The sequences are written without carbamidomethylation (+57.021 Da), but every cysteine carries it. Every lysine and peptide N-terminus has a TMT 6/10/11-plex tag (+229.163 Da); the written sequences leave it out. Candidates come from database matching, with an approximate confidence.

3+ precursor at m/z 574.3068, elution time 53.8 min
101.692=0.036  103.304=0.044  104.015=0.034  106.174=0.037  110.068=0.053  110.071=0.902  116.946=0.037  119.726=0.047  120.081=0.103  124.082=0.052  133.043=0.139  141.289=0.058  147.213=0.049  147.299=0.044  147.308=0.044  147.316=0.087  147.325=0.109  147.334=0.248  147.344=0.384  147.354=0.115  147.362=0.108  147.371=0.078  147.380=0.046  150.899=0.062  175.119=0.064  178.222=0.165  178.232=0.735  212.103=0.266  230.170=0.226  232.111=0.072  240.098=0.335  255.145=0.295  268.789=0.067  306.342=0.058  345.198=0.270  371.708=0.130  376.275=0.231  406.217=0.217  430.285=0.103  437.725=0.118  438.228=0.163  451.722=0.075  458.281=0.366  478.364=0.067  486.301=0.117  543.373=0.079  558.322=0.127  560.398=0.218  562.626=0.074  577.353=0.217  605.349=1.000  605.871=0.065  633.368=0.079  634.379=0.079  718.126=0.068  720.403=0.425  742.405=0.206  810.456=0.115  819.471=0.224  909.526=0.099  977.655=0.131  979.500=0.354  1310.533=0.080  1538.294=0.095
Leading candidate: DLFHCVSFTIPR
Confidence: low, 60%
Other candidates: DLFHCVSFTLPR (low, 40%)
The sequence fits with Ile and with Leu.
Precursor neutral mass: 1719.899 Da
Fragment annotation, assuming the first: 605.349 = b3, 110.071 = Imm-H, 720.403 = y6, 458.281 = b2, 979.500 = y8, 255.145 = y2-NH3, 345.198 = b1, 230.170 = intact tag, 819.471 = y7, 577.353 = a3, 742.405 = b4, 133.043 = Imm-C(cam), 371.708 = b4^2, 486.301 = y4, 430.285 = a2, 120.081 = Imm-F, 633.368 = y5, 451.722 = b5^2, 175.119 = y1

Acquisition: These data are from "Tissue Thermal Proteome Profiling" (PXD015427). Source organism: Rattus norvegicus. The peptides come from proteins digested with trypsin. MS2 spectra: HCD, acquired on Q Exactive.